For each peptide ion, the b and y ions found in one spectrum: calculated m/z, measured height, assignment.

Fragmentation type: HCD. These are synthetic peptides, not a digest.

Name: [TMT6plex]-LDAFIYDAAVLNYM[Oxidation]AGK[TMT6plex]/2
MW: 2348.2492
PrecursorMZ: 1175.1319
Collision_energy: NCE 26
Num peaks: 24
343.2543 23 b1
376.2757 23 y1
433.2972 34 y2
458.2812 90 b2
504.3343 29 y3
529.3184 33 b3
651.3697 21 y4
676.3867 59 b4
789.4708 86 b5
814.4330 20 y5
928.4760 47 y6
952.5341 32 b6
1041.5601 48 y7
1067.5610 100 b7
1138.5981 37 b8
1140.6284 25 y8
1209.6353 42 b9
1211.6655 21 y9
1282.7026 49 y10
1308.7037 45 b10
1397.7296 16 y11
1421.7878 28 b11
1560.7930 15 y12
1673.8770 8 y13

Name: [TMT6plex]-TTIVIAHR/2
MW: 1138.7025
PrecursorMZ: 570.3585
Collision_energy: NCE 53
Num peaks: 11
175.1190 100 y1
312.1779 13 y2
331.2179 32 b1
383.2150 10 y3
432.2656 84 b2
496.2990 7 y4
545.3496 90 b3
595.3674 4 y5
644.4180 56 b4
757.5021 8 b5
809.4992 2 y7

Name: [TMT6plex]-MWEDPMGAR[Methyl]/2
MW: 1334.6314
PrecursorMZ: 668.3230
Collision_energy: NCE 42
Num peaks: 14
189.1346 48 y1
260.1717 2 y2
317.1932 3 y3
361.2107 32 b1
448.2337 2 y4
545.2864 100 y5
547.2900 17 b2
660.3134 2 y6
676.3326 10 b3
789.3560 1 y7
791.3596 31 b4
888.4123 1 b5
975.4353 2 y8
1076.4742 1 b7

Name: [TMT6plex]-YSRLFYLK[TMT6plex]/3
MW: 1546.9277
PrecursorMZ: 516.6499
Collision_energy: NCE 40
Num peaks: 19
245.1835 1 y2++
318.6870 37 b3++
375.2290 3 b4++
376.2757 100 y1
393.2336 23 b1
448.7632 7 b5++
480.2656 16 b2
489.3598 90 y2
530.2949 13 b6++
534.8420 2 y6++
578.3580 7 y7++
586.8369 7 b7++
636.3667 3 b3
652.4232 57 y3
799.4915 28 y4
896.5192 4 b5
912.5756 13 y5
1059.5825 5 b6
1172.6665 3 b7

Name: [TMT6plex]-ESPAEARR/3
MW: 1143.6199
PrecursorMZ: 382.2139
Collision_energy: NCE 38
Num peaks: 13
175.1190 63 y1
201.6322 64 y3++
331.2201 11 y2
350.1985 12 y6++
359.2128 33 b1
393.7145 32 y7++
402.2572 7 y3
446.2448 100 b2
531.2997 7 y4
543.2976 7 b3
614.3347 18 b4
699.3896 6 y6
743.3773 11 b5

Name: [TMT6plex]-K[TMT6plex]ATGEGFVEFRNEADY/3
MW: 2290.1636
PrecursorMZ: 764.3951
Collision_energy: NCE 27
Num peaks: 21
182.0812 17 y1
294.2177 10 b1++
297.1081 17 y2
329.7362 10 b2++
380.2601 23 b3++
408.7708 10 b4++
473.2921 53 b5++
501.8029 27 b6++
575.3370 53 b7++
624.8713 47 b8++
689.3926 100 b9++
762.9268 13 b10++
767.3318 7 y6
840.9773 3 b11++
914.4003 30 y7
962.5201 7 b13++
998.0386 7 b14++
1043.4429 13 y8
1055.5521 10 b15++
1142.5112 10 y9
1346.6012 7 y11

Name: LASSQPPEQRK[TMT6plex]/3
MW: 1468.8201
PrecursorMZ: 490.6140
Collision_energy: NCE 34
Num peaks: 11
185.1284 14 b2
272.1605 3 b3
330.7213 8 y3++
376.2757 7 y1
443.7690 8 y5++
492.2954 86 y6++
556.3247 7 y7++
599.8407 21 y8++
643.3568 100 y9++
678.8753 35 y10++
983.5836 3 y6

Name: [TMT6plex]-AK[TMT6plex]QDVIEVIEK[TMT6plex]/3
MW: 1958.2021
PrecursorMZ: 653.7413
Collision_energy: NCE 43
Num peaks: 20
301.2073 4 b1
329.7362 2 b2++
376.2757 17 y1
393.7655 3 b3++
451.2790 100 b4++
500.8132 19 b5++
505.3183 16 y2
557.3552 11 b6++
618.4024 11 y3
621.8765 20 b7++
658.4652 1 b2
671.4108 3 b8++
717.4708 6 y4
846.5134 5 y5
901.5507 9 b4
959.5975 2 y6
1000.6191 2 b5
1058.6659 2 y7
1113.7032 1 b6
1242.7458 2 b7

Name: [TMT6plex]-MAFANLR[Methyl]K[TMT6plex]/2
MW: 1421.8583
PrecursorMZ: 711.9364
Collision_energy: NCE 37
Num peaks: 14
361.2107 100 b1
376.2757 99 y1
432.2478 63 b2
524.3022 7 b7++
531.8347 6 y7++
546.3925 7 y2
579.3162 46 b3
650.3533 30 b4
659.4766 5 y3
764.3962 43 b5
773.5195 11 y4
844.5566 20 y5
877.4803 23 b6
1062.6621 37 y7

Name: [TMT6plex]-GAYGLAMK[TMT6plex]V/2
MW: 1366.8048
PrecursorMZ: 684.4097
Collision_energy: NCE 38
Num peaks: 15
287.1917 46 b1
358.2288 100 b2
475.3441 56 y2
521.2921 62 b3
578.3136 66 b4
606.3846 51 y3
625.8702 71 b8++
677.4218 76 y4
691.3976 89 b5
762.4348 96 b6
790.5058 25 y5
847.5273 53 y6
893.4752 53 b7
1010.5906 32 y7
1081.6277 12 y8

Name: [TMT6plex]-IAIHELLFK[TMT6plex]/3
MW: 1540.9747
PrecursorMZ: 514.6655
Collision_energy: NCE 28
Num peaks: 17
318.7177 3 y3++
332.7208 32 b4++
376.2757 18 y1
397.2421 100 b5++
414.2914 3 b2
439.7811 10 y5++
453.7841 74 b6++
508.3105 3 y6++
510.3262 31 b7++
523.3442 60 y2
527.3754 20 b3
583.8604 2 b8++
636.4282 36 y3
664.4344 6 b4
749.5123 19 y4
793.4769 2 b5
878.5549 8 y5

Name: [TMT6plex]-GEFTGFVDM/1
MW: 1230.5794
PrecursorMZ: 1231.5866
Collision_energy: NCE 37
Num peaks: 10
265.0853 2 y2
287.1917 22 b1
364.1537 6 y3
416.2343 100 b2
563.3027 58 b3
664.3503 47 b4
721.3718 91 b5
868.4402 44 b6
967.5087 10 b7
1082.5356 27 b8